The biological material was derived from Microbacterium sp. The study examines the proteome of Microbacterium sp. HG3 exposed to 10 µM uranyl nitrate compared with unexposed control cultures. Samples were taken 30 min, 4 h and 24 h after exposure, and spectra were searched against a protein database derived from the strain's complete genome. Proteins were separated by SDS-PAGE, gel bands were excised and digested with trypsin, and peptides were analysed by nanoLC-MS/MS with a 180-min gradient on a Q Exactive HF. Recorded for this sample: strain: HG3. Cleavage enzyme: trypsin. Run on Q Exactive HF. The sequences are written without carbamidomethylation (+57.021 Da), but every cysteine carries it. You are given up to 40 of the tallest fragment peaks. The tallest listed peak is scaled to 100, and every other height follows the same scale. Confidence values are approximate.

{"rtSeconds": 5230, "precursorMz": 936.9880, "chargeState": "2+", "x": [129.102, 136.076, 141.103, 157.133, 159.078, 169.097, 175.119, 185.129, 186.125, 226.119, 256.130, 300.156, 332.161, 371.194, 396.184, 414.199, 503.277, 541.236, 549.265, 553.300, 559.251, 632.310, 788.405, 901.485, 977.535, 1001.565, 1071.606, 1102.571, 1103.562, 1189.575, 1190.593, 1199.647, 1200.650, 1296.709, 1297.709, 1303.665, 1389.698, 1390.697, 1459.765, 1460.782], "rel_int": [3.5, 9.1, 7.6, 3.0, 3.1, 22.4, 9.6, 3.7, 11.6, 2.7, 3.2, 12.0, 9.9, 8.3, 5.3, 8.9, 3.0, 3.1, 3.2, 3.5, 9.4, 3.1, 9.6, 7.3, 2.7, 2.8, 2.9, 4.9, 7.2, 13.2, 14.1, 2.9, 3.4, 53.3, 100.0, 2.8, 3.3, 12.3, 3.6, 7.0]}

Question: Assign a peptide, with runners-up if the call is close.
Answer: TGSPAYPGAAVLGVEAAWR
Assignment confidence: secure
Alternative assignments: none

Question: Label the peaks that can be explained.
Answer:
m/z 1296.709: y13
m/z 332.161: int. PAY
m/z 175.119: y1
m/z 788.405: y7
m/z 559.251: b6-H2O
m/z 136.076: imm Y
m/z 414.199: b5
m/z 901.485: y8
m/z 396.184: b5-H2O
m/z 1459.765: y14
m/z 1200.650: y12 13C
m/z 256.130: int. SPA
m/z 159.078: b2
m/z 632.310: y5
m/z 503.277: y4
m/z 1071.606: y10
m/z 1199.647: y12
m/z 226.119: int. PGA
Likely co-fragmented peptide: ALDALSLSGDEATGANIVR, 2+, precursor 936.99. Ions: b2 185.129, b3 300.156, b4 371.194, y12 1189.575, y14 1389.698